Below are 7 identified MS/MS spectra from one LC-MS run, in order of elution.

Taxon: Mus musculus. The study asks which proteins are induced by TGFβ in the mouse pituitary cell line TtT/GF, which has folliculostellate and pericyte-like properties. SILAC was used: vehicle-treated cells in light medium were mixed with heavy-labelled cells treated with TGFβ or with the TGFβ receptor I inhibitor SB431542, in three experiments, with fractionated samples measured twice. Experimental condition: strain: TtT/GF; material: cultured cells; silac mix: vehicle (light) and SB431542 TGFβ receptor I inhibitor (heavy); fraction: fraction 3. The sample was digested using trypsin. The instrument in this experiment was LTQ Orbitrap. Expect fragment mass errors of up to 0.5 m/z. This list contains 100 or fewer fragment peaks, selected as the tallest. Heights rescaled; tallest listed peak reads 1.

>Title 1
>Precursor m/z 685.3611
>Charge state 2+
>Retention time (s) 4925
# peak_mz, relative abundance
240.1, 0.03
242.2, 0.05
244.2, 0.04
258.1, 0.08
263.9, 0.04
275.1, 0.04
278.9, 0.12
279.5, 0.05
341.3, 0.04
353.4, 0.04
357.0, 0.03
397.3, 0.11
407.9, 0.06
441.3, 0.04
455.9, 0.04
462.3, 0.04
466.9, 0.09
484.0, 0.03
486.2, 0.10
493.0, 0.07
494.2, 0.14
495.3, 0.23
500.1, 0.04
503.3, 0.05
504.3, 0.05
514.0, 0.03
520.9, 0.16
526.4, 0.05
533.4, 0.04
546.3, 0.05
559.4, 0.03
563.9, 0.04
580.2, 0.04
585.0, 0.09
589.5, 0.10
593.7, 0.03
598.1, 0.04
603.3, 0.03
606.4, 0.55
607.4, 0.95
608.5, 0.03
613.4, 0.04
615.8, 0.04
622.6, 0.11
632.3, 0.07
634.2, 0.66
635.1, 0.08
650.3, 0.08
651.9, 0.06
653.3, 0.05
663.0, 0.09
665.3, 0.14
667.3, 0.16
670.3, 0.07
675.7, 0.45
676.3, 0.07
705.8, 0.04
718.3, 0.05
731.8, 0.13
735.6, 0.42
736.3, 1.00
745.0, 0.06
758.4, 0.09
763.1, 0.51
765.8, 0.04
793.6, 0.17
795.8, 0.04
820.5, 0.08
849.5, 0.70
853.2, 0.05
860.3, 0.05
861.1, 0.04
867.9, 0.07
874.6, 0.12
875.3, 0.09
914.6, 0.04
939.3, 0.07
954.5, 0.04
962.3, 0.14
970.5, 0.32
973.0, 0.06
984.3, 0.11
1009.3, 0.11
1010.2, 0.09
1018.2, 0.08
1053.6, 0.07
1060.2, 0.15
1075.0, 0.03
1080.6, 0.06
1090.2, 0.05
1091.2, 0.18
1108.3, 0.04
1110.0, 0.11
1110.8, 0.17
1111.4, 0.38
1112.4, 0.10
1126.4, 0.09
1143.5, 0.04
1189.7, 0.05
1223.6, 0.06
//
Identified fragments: 607.4 -> y5, 736.3 -> y6 +E, 849.5 -> y7 +L, 962.3 -> y8 +L, 1091.2 -> y9 +E, 278.9 -> b2 +FM, 407.9 -> b3 +E, 520.9 -> b4 +L, 634.2 -> b5 +L, 763.1 -> b6 +E, 860.3 -> b7 +P, 1060.2 -> b9 +LS, 608.5 -> y5 M+1, 635.1 -> b5 M+1, 861.1 -> b7 M+1
Candidate: FMELLEPLSER(+6) [very strong]
Modified residues: a heavy SILAC label on R11
Protein's organism: Mus musculus
Neutral mass: 1368.708 Da

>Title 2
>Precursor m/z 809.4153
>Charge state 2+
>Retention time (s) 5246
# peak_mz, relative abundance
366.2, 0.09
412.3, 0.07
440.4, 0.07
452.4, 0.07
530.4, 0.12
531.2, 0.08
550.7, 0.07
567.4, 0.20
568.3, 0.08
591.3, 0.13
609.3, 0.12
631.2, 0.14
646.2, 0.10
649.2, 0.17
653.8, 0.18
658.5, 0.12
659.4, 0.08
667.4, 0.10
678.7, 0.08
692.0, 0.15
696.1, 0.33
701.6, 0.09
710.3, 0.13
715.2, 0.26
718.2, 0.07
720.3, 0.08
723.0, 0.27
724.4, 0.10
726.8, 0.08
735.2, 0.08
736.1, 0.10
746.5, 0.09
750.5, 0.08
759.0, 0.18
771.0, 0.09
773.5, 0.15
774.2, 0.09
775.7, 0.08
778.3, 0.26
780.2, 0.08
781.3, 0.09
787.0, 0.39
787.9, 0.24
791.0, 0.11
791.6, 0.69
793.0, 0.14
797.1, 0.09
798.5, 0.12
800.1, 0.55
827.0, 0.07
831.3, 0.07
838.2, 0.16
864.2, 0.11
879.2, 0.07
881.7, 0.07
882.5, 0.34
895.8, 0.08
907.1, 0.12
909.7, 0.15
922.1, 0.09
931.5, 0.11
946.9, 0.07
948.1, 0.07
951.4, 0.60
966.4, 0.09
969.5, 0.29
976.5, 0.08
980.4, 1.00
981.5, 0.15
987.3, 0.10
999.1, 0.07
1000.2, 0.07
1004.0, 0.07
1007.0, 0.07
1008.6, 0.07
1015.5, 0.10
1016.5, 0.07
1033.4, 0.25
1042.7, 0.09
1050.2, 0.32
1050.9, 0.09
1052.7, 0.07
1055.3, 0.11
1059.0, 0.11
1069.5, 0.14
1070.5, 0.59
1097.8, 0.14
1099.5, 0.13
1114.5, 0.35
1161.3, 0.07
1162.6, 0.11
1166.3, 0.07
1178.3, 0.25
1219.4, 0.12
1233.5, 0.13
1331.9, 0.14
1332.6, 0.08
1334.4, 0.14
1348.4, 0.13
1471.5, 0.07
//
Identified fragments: 452.4 -> y4, 567.4 -> y5 +D, 696.1 -> y6 +E, 882.5 -> y7 +W, 969.5 -> y8 +S, 1070.5 -> y9 +T, 1233.5 -> y10 +Y, 724.4 -> y12++ +LT, 649.2 -> b6, 1166.3 -> b10, 1052.7 -> y9-H2O, 530.4 -> b5-H2O, 718.2 -> b7-H2O, 1332.6 -> b12-H2O, 800.1 -> parent-H2O++, 568.3 -> y5 M+1
Candidate: GLLTYTSWEDALSR(+6) [very strong]
Modified residues: a heavy SILAC label on R14
Protein's organism: Mus musculus
Neutral mass: 1616.816 Da

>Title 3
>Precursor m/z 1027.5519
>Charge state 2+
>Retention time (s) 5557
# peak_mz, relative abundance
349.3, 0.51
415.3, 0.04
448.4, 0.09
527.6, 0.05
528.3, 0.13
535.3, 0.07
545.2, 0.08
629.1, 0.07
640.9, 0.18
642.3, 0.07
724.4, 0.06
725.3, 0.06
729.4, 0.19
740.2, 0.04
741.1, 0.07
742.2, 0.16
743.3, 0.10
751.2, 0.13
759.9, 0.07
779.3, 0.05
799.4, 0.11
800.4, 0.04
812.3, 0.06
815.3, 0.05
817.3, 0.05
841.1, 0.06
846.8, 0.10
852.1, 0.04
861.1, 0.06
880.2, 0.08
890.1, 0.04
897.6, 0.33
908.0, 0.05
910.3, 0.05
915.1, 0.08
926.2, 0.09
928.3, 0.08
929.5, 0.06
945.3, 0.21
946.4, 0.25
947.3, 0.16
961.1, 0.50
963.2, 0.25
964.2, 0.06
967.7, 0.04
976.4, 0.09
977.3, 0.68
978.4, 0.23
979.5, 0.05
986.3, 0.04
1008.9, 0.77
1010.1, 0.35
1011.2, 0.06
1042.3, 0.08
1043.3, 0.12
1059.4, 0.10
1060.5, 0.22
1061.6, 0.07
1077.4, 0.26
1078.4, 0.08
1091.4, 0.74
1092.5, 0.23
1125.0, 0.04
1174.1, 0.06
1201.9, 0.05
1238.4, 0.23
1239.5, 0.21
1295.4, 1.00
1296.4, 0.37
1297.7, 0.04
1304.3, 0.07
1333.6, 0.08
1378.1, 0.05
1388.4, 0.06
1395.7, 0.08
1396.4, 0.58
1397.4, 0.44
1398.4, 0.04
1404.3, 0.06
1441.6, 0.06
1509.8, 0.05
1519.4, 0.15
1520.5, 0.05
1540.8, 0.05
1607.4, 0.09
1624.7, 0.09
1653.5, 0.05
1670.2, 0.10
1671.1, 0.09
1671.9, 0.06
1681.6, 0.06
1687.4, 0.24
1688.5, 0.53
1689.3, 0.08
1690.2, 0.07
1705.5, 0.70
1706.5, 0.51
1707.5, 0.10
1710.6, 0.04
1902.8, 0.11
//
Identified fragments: 349.3 -> y3 +PVK(+6), 448.4 -> y4 +V, 535.3 -> y5 +S, 751.2 -> y7 +TD, 880.2 -> y8 +E, 977.3 -> y9 +P, 1091.4 -> y10 +N, 1238.4 -> y11 +F, 1295.4 -> y12 +G, 1396.4 -> y13 +T, 812.3 -> y15++ +NL, 897.6 -> y17++ +LG, 545.2 -> b5, 963.2 -> b9, 1077.4 -> b10 +N, 1519.4 -> b14, 1705.5 -> b16 +SV, 741.1 -> b7-H2O, 742.2 -> b7-NH3, 799.4 -> b8-NH3, 945.3 -> b9-H2O, 946.4 -> b9-NH3, 1059.4 -> b10-H2O, 1060.5 -> b10-NH3, 1688.5 -> b16-NH3, 800.4 -> b8-NH3 M+1, 947.3 -> b9-NH3 M+1, 964.2 -> b9 M+1, 978.4 -> y9 M+1, 1061.6 -> b10-NH3 M+1, 1078.4 -> b10 M+1, 1092.5 -> y10 M+1, 1239.5 -> y11 M+1, 1296.4 -> y12 M+1, 1397.4 -> y13 M+1, 1520.5 -> b14 M+1, 1706.5 -> b16 M+1
Candidate: FLLGNLTGFNPETDSVPVK(+6) [very strong]
Modified residues: a heavy SILAC label on K19
Protein's organism: Mus musculus
Neutral mass: 2053.089 Da

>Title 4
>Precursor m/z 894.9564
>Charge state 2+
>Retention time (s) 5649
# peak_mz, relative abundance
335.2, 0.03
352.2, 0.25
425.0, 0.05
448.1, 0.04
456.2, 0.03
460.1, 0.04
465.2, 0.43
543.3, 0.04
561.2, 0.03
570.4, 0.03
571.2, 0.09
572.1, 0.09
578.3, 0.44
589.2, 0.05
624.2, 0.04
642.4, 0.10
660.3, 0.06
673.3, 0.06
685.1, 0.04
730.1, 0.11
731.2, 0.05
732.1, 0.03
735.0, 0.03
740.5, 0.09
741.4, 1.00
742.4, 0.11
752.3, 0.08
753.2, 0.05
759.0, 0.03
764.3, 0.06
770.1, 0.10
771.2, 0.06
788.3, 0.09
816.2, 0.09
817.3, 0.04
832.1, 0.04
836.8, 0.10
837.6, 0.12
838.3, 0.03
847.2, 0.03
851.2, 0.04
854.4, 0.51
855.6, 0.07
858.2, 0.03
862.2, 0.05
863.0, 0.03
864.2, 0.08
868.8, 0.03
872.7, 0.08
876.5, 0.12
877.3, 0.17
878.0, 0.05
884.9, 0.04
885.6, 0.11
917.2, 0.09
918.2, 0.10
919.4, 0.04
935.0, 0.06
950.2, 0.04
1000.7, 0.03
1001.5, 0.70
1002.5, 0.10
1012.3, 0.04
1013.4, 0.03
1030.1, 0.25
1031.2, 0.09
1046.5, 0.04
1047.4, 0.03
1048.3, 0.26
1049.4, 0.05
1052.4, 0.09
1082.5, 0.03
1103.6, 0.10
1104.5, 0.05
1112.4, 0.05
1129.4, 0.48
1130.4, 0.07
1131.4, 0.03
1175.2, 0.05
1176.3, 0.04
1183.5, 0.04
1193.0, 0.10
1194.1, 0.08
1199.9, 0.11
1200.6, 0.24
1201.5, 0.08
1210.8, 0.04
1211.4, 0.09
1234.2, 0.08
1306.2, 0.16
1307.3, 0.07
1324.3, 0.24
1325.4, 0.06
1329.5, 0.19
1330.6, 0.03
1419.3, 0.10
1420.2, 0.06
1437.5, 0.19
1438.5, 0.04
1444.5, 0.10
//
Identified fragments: 352.2 -> y3 +GNR(+6), 465.2 -> y4 +L, 578.3 -> y5 +I, 741.4 -> y6 +Y, 854.4 -> y7 +I, 1001.5 -> y8 +F, 1129.4 -> y9 +Q, 1200.6 -> y10 +A, 1329.5 -> y11 +E, 1444.5 -> y12 +D, 460.1 -> b4, 589.2 -> b5 +E, 660.3 -> b6 +A, 788.3 -> b7 +Q, 1048.3 -> b9 +FI, 1211.4 -> b10 +Y, 1324.3 -> b11 +I, 1437.5 -> b12 +L, 448.1 -> y4-NH3, 1112.4 -> y9-NH3, 571.2 -> b5-H2O, 770.1 -> b7-H2O, 917.2 -> b8-H2O, 918.2 -> b8-NH3, 742.4 -> y6 M+1, 1002.5 -> y8 M+1, 1049.4 -> b9 M+1, 1130.4 -> y9 M+1, 1201.5 -> y10 M+1, 1325.4 -> b11 M+1, 1330.6 -> y11 M+1, 1438.5 -> b12 M+1
Candidate: WGTDEAQFIYILGNR(+6) [very strong]
Modified residues: a heavy SILAC label on R15
Neutral mass: 1787.898 Da

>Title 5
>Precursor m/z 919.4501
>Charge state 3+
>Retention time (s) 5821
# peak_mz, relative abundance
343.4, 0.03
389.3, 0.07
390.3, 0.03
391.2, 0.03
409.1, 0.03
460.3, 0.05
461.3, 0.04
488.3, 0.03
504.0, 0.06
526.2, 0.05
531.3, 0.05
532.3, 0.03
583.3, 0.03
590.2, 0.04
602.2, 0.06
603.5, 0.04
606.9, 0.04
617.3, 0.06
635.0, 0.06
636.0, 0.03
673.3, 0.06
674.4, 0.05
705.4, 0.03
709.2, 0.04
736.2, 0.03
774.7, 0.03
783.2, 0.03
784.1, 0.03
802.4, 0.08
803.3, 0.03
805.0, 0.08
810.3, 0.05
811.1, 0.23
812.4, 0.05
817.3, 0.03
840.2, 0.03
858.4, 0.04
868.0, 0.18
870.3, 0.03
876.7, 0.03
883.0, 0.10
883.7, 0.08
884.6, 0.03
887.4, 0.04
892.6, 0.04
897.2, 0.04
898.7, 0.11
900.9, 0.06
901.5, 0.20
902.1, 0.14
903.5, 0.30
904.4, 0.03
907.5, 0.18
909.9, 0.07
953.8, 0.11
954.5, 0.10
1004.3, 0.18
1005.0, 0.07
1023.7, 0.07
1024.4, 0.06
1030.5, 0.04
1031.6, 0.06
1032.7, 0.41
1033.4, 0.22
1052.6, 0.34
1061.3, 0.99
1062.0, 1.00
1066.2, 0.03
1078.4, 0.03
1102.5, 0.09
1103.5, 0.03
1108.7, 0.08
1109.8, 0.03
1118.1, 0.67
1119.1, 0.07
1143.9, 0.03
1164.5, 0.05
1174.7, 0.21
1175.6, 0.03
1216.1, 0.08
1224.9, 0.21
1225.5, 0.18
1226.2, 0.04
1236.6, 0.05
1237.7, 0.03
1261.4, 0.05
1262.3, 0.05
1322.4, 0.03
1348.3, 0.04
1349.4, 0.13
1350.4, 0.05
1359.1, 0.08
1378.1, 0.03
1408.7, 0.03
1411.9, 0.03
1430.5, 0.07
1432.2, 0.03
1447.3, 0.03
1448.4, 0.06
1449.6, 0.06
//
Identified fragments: 868.0 -> y14++, 903.5 -> y15++ +A, 953.8 -> y16++ +T, 1032.7 -> y18++ +GT, 1062.0 -> y19++ +G, 1118.1 -> y20++ +L, 1174.7 -> y21++ +L, 1224.9 -> y22++ +T, 409.1 -> b3 +FC(cam)T, 1052.6 -> y19-H2O++, 1216.1 -> y22-H2O++, 617.3 -> b5-H2O, 1004.3 -> y17++ or b10-H2O
Candidate: FC(cam)TLLGGTTADAMC(cam)PILEFEADR(+6)R(+6) [very strong]
Modified residues: carbamidomethylation on C2, carbamidomethylation on C14, a heavy SILAC label on R23 and a heavy SILAC label on R24
Protein's organism: Mus musculus
Neutral mass: 2755.328 Da

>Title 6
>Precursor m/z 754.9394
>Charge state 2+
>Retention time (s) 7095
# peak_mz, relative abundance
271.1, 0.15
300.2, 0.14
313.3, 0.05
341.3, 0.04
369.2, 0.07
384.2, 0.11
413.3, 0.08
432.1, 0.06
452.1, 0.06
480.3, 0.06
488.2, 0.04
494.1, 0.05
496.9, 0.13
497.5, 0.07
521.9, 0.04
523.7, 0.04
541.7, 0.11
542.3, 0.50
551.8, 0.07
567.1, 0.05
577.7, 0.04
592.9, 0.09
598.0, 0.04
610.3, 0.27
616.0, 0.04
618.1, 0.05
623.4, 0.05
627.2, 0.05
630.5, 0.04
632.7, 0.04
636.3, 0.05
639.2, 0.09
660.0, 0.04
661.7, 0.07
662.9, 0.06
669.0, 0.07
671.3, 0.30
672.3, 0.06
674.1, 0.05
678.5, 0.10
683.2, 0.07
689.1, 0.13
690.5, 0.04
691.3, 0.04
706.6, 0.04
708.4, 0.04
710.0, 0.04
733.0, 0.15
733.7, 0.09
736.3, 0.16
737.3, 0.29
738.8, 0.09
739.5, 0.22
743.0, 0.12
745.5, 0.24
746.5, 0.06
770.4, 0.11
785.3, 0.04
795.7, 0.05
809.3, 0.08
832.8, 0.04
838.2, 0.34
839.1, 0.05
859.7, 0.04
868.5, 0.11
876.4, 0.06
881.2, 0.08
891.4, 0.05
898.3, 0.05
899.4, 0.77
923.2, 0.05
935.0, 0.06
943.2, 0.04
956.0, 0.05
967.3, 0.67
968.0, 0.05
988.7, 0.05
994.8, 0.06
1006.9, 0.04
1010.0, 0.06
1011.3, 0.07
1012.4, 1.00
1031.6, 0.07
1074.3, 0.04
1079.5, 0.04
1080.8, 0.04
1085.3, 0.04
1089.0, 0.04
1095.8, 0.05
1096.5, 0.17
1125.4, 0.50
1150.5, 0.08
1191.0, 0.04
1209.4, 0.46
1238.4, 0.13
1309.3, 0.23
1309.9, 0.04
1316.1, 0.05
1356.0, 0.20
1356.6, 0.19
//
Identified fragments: 300.2 -> y2 +FK(+6), 413.3 -> y3 +I, 542.3 -> y4 +E, 671.3 -> y5 +E, 770.4 -> y6 +V, 899.4 -> y7 +E, 1012.4 -> y8 +L, 1125.4 -> y9 +L, 1238.4 -> y10 +L, 271.1 -> b3 +AQA, 384.2 -> b4 +L, 610.3 -> b6 +LL, 739.5 -> b7 +E, 838.2 -> b8 +V, 967.3 -> b9 +E, 1096.5 -> b10 +E, 1209.4 -> b11 +I, 1356.6 -> b12 +F, 480.3 -> b5-NH3, 1079.5 -> b10-NH3, 672.3 -> y5 M+1, 839.1 -> b8 M+1
Candidate: AQALLLEVEEIFK(+6) [very strong]
Modified residues: a heavy SILAC label on K13
Protein's organism: Mus musculus
Neutral mass: 1507.864 Da

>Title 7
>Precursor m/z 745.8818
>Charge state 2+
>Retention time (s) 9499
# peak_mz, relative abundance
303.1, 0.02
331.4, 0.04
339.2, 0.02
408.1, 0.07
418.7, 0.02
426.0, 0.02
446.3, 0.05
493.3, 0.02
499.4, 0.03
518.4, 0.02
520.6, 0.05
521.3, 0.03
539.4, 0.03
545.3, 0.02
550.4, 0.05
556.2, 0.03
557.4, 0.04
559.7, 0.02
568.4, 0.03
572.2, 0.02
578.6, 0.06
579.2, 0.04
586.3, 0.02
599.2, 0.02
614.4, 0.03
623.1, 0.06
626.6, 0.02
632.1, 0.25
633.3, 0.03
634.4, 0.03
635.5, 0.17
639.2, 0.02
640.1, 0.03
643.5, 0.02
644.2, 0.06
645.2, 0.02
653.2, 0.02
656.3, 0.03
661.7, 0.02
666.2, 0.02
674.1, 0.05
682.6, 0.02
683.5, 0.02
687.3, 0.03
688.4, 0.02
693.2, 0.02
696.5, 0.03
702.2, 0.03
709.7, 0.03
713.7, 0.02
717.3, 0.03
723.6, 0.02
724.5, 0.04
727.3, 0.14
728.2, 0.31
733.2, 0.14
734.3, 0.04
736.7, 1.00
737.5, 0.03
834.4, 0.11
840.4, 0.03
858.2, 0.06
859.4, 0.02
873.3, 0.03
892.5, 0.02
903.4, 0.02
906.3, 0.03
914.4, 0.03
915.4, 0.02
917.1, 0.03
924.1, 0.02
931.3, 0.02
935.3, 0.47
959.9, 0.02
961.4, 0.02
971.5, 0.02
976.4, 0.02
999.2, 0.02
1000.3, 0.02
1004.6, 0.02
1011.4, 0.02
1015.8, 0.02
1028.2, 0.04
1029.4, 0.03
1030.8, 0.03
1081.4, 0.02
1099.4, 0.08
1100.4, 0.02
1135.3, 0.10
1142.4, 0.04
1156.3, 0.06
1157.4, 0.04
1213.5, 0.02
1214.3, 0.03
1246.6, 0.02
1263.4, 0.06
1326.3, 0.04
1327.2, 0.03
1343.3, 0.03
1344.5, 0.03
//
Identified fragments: 446.3 -> y4, 545.3 -> y5 +V, 834.4 -> y7 +C(cam)E, 935.3 -> y8 +T, 1135.3 -> y10 +SL, 1263.4 -> y11 +Q, 632.1 -> y11++, 556.2 -> b5, 656.3 -> y6-H2O, 426.0 -> b4-NH3, 639.2 -> b6-H2O, 640.1 -> b6-NH3, 1142.4 -> b10-H2O, 1213.5 -> b11-H2O, 736.7 -> parent-H2O++
Candidate: QVQSLTC(cam)EVDALK [strong]
Modified residues: carbamidomethylation on C7
Neutral mass: 1489.749 Da